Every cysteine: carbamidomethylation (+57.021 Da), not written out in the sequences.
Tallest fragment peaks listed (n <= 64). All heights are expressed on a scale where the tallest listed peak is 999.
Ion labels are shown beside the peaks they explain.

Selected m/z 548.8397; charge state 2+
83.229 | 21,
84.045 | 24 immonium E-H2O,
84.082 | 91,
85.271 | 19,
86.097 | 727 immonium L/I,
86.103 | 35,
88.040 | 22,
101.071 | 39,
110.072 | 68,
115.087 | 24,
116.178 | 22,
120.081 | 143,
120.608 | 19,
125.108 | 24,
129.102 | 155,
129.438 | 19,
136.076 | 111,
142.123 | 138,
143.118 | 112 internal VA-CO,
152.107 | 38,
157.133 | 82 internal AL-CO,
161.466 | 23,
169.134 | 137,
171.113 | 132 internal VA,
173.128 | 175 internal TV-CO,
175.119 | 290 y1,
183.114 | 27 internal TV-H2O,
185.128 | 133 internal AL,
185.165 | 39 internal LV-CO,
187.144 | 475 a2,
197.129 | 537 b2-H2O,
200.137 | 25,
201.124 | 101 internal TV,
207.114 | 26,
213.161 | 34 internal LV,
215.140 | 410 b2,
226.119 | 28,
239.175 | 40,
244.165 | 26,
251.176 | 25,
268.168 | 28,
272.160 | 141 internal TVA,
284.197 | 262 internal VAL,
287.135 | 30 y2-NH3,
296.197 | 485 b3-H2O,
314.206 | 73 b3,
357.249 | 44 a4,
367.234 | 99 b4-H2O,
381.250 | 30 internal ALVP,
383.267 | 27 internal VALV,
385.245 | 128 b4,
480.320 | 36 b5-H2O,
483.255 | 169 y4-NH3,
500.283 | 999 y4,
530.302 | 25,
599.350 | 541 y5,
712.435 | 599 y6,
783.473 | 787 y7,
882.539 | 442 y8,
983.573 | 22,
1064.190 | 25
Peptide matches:
  LTVALVPVER - high
Monoisotopic mass: 1095.6652 Da
Mass error: -0.3 ppm
Matched intensity: 85%
Bonds covered: 6 of 9

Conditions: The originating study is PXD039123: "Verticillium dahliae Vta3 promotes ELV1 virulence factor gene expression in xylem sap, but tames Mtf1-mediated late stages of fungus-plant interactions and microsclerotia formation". The sample originates from Verticillium dahliae JR2. The study examines how the transcription factor Vta3 of the tomato wilt fungus Verticillium dahliae controls virulence genes and the regulator Mtf1. For proteomics, GFP-Trap pull-downs from the wild type, a free-GFP strain and a Vta3-GFP strain tested whether Mtf1 co-purifies with Vta3. Conditions of this sample: strain: JR2; material: mycelium; medium: potato dextrose medium; time: 5 days growth; extract: GFP-Trap pull-down eluate. The peptides result from digestion with trypsin. Recorded on Q Exactive HF. The software merged each recognised isotope cluster into one peak at charge 1.